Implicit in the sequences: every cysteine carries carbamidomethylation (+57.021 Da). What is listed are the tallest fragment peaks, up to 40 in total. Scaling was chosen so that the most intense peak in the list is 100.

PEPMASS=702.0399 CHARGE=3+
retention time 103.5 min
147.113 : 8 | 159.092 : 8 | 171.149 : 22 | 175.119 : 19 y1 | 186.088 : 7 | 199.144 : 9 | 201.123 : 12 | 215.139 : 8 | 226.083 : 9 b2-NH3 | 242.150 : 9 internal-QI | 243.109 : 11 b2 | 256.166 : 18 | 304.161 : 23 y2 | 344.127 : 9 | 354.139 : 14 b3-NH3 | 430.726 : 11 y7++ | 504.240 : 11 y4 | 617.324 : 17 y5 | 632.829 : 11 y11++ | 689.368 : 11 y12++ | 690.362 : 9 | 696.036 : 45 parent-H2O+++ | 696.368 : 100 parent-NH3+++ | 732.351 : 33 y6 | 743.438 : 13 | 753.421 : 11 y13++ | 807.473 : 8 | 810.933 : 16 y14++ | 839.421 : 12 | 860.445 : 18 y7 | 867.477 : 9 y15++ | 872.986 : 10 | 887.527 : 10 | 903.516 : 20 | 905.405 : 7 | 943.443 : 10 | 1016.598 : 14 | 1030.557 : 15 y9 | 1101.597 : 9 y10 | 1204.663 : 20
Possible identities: {"QNQIDKLYAGLKDLAEER": 0.99}
Modified residues: none
Chemical formula: C91H150N26O31
Precursor error: +0.9 ppm
Share of listed intensity explained: 63%
Bonds covered: 14 of 17
Species: Nematostella vectensis
Order not fixed by the main ion series: Q1-N2, G10-L11, A15-E16

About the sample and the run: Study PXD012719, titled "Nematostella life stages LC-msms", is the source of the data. The sample derives from Nematostella vectensis. Enzyme: trypsin. Precursors were fragmented using HCD; instrument: Q Exactive.